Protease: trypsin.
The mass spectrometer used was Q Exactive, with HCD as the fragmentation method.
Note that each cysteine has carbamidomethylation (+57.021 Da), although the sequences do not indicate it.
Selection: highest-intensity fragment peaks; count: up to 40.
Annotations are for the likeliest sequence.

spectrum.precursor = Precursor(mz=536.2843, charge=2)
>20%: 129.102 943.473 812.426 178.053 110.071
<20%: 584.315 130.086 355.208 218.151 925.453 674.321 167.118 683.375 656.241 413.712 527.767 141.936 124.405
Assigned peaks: 218.151 y2 | 355.208 y3 | 584.315 y5 | 683.375 y6 | 812.426 y7 | 943.473 y8 | 925.453 b8 | 129.102 y1-H2O | 130.086 y1-NH3 | 527.767 parent-NH3++ | 110.071 Imm-H
Candidate: KMEVTQHAK
Certainty: almost certain, 99%
Modified residues: none
Precursor error: -0.2 ppm
Matched intensity: 76%
Bonds covered: 7 of 8
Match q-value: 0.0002
Order not fixed by the main ion series: T5-Q6